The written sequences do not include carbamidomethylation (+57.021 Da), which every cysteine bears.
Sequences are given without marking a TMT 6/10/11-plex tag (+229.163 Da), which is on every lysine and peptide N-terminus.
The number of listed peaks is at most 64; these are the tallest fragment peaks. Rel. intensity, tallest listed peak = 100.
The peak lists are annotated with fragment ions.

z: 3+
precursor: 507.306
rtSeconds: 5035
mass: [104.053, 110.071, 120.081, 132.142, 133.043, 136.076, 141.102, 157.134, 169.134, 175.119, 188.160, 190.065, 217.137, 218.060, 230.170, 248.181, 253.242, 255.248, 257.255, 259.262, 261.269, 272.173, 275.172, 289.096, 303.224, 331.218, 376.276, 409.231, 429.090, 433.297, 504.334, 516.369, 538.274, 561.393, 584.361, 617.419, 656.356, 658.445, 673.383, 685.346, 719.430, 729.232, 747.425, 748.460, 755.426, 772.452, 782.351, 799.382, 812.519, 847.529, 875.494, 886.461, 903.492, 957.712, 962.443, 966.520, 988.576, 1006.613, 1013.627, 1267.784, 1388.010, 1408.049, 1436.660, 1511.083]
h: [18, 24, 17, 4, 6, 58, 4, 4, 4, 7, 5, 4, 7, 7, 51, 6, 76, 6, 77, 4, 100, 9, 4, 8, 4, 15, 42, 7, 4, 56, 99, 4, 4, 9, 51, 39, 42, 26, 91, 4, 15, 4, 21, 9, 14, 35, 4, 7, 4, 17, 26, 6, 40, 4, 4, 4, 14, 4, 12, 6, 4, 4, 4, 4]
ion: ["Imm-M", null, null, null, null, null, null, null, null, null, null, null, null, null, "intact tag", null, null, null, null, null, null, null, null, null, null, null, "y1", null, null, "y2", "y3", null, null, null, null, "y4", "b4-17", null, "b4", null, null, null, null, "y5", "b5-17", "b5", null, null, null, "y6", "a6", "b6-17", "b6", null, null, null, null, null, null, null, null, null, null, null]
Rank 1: RATDVMLAGK
Confidence: 0.99
Modifications: only the fixed ones; Molecular formula: C60[13C]8H120N16[15N]2O18S; Calculated mass: 1518.8958 Da; Intensity explained: 46%; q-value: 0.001; Neutral mass: 1518.896 Da; Order taken from the database: R1-D4

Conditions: The sample material stems from Mytilus galloprovincialis. Conditions of this sample: run type: fraction series; material: gills; mixed conditions: control, solvent control (acetone) and TDCPP 10 µg/L at 7 and 28 days; extract: high pH reversed-phase peptide fraction; fraction: fraction 6. The proteins were cleaved with trypsin. Spectra from LTQ Orbitrap Elite.